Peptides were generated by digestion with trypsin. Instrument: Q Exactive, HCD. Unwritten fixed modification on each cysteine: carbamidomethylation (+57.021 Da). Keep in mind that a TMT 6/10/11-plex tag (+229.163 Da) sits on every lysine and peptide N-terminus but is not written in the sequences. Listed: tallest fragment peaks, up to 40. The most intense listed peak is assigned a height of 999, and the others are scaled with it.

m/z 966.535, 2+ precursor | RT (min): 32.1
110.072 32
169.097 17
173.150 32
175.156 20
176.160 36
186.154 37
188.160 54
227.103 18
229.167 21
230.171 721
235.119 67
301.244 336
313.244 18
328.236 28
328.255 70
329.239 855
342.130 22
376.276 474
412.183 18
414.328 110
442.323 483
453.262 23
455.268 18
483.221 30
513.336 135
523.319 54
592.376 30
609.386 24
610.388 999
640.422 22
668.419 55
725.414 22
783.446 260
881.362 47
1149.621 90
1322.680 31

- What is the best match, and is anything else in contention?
  VIPEN(+0.98)GPAAQDPHK (0.99)

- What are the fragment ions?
  y1 at 376.276 | y2 at 513.336 | y3 at 610.388 | y4 at 725.414 | y9 at 1149.621 | b1 at 329.239 | b2 at 442.323 | b4 at 668.419 | b5 at 783.446 | b11 at 1322.680 | y3-H2O at 592.376 | a1 at 301.244 | a2 at 414.328 | a4 at 640.422 | internal-PA at 169.097 | internal-PE at 227.103 | internal-PH at 235.119 | internal-PEN(+0.98) at 342.130 | internal-AQDP at 412.183 | internal-PAAQD at 483.221 | imm H at 110.072 | tag ion at 230.171

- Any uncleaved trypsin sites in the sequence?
  Zero missed sites.

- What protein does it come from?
  2-oxoglutarate dehydrogenase complex component E1 (Ogdh, Q60597), residues 884 to 897.

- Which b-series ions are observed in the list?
  b1, b2, b4, b5 and b11.